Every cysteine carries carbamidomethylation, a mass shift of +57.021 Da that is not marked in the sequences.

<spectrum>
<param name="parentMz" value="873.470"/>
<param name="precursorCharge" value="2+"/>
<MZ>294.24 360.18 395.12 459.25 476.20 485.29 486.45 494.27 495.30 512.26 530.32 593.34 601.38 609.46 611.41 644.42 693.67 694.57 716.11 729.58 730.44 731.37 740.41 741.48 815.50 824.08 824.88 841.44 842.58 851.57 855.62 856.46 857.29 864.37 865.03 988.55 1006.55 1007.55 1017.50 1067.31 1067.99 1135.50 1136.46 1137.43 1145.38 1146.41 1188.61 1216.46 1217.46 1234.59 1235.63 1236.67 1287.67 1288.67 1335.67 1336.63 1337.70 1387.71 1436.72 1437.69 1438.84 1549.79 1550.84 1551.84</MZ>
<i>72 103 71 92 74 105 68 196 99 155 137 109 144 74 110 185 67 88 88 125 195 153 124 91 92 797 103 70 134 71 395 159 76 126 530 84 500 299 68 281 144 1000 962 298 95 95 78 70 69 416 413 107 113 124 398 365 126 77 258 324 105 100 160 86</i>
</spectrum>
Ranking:
* VPLTTVEEFEAAVAAAK (very high)
PTMs: none
Elemental formula: C79H128N18O26
Explained intensity: 49%
Cleavages seen: 12 of 16
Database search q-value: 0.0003
Protein: methylmalonate-semialdehyde dehydrogenase (CoA acylating) (KP509_19G023700, A0A8T2SKJ3)
Position in protein: 92-108
Protein's organism: Ceratopteris richardii
Assignments:
360.18: y4+
459.25: y5+ +V
530.32: y6+ +A
601.38: y7+ +A
730.44: y8+ +E
1006.55: y10+ +EF
1135.50: y11+ +E
1234.59: y12+ +V
1335.67: y13+ +T
1436.72: y14+ +T
1549.79: y15+ +L
824.08: y16++ +P
512.26: b5+
611.41: b6+ +V
740.41: b7+ +E
1216.46: b11+
1287.67: b12+ +A
494.27: b5-H2O+
593.34: b6-H2O+
851.57: b8-H2O+
841.44: a8+
1188.61: a11+
988.55: a9+ or y10-H2O+
864.37: p-H2O++
1007.55: y10+ M+1
1336.63: y13+ M+1

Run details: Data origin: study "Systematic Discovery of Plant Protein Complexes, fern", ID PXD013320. The origin of the sample is Ceratopteris richardii. The sample: run type: fraction series; material: frond extract; extract: native extract, size exclusion chromatography. The proteins had been digested by trypsin. Instrument | Orbitrap Fusion. Expect fragment mass errors of up to 0.5 m/z.